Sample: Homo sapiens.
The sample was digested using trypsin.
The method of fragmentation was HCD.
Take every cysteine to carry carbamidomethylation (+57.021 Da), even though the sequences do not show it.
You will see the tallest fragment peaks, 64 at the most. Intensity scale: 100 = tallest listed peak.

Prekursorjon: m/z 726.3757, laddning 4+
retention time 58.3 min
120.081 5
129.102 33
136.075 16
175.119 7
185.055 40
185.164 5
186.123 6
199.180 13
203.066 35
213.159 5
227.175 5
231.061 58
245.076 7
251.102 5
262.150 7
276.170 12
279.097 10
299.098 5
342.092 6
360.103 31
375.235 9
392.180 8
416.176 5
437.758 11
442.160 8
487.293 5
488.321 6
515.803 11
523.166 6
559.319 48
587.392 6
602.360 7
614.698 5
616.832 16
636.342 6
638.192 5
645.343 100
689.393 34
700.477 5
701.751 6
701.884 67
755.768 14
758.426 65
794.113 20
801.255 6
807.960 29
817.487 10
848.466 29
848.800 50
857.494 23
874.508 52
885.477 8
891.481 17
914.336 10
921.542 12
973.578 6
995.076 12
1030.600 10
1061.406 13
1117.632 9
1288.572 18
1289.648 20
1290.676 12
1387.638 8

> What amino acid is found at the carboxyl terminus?
R, arginine.

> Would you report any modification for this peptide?
No, nothing to report.

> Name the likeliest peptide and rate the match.
  DDEYDYLFKVVLIGDSGVGKSNLLSR (prob. 0.99)

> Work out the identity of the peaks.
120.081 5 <immonium F>
129.102 33 <unassigned>
136.075 16 <immonium Y>
175.119 7 <y1>
185.055 40 <unassigned>
185.164 5 <int(VL-28)>
186.123 6 <int(GK)>
199.180 13 <int(LI-28)>
203.066 35 <a2>
213.159 5 <int(VL)>
227.175 5 <int(LI)>
231.061 58 <b2>
245.076 7 <int(DE)>
251.102 5 <int(YD-28)>
262.150 7 <y2>
276.170 12 <int(FK)>
279.097 10 <int(YD)>
299.098 5 <unassigned>
342.092 6 <b3-18>
360.103 31 <b3>
375.235 9 <y3>
392.180 8 <int(DYL)>
416.176 5 <unassigned>
437.758 11 <y8^2+>
442.160 8 <int(YDY)>
487.293 5 <y9^2+>
488.321 6 <y4>
515.803 11 <y10^2+>
523.166 6 <b4>
559.319 48 <y11^2+>
587.392 6 <unassigned>
602.360 7 <y5>
614.698 5 <y18^3+>
616.832 16 <y12^2+>
636.342 6 <y13-18^2+>
638.192 5 <b5>
645.343 100 <y13^2+>
689.393 34 <y6>
700.477 5 <unassigned>
701.751 6 <unassigned>
701.884 67 <y14^2+>
755.768 14 <y21^3+>
758.426 65 <y15^2+>
794.113 20 <y22^3+>
801.255 6 <b6>
807.960 29 <y16^2+>
817.487 10 <y7>
848.466 29 <y23^3+>
848.800 50 <y23^3+ M+1>
857.494 23 <y17^2+>
874.508 52 <y8>
885.477 8 <unassigned>
891.481 17 <y24^3+>
914.336 10 <b7>
921.542 12 <y18^2+>
973.578 6 <y9>
995.076 12 <y19^2+>
1030.600 10 <y10>
1061.406 13 <b8>
1117.632 9 <y11>
1288.572 18 <b10>
1289.648 20 <unassigned>
1290.676 12 <unassigned>
1387.638 8 <b11>

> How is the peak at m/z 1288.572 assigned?
At m/z 1288.572 the ion is b10, which denotes the first 10 residues (DDEYDYLFKV), charge 1+.

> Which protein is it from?
Ras-related protein Rab-11B (RAB11B, Q15907), residues 5 to 30 (other genes whose proteins hold it: 1).

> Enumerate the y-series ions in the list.
y1, y2, y3, y4, y5, y6, y7, y8, y9, y10, y11, y12, y13, y14, y15, y16, y17, y18, y19, y21, y22, y23 and y24.